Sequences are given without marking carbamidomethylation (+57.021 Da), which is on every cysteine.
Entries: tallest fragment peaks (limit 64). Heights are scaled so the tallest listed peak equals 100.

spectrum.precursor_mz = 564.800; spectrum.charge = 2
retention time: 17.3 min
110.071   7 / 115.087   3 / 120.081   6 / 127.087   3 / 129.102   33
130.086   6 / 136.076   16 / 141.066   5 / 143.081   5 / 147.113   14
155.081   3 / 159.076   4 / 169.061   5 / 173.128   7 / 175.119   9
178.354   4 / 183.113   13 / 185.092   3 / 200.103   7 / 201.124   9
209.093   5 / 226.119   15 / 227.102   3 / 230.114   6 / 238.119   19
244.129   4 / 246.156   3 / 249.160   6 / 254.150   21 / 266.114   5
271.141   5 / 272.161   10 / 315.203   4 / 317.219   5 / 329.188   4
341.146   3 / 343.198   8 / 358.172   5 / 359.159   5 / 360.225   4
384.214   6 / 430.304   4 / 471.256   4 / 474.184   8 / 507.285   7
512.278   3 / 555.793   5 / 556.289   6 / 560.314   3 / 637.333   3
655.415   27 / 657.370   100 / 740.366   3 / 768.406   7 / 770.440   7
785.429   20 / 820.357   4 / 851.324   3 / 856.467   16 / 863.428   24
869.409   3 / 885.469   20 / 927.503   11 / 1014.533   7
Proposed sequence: DKDDPQLGIK, probability 0.99
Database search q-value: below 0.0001
Residues the ladder does not order: P5-Q6
Fragment ions:
- 147.113: y1
- 317.219: y3
- 430.304: y4
- 655.415: y6
- 770.440: y7
- 885.469: y8
- 507.285: y9++
- 244.129: b2
- 359.159: b3
- 474.184: b4
- 869.409: b8
- 129.102: y1-H2O
- 130.086: y1-NH3
- 226.119: b2-H2O
- 227.102: b2-NH3
- 341.146: b3-H2O
- 555.793: prec-H2O++
- 556.289: prec-NH3++
Another precursor seems to contribute: LSAAQPSNIAR, charge 2, m/z 564.31; its peaks: y1 175.119, b2 201.124, y2 246.156, b3 272.161, b4 343.198, b5 471.256, y5 560.314, y6 657.370, y7 785.429, y8 856.467, y9 927.503, y10 1014.533

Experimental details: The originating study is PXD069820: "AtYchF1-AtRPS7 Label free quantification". Material from Arabidopsis thaliana was analysed. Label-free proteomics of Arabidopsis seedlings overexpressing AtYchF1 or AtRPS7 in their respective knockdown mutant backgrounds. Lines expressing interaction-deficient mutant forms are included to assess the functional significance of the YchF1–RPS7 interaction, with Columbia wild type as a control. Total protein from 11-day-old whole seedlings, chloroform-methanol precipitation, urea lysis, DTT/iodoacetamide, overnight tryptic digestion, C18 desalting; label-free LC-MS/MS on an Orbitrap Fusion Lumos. Experimental condition: material: whole seedlings; time: 11 days old. The protein sample was treated with trypsin for digestion. Recorded with HCD fragmentation (instrument: Orbitrap Fusion Lumos).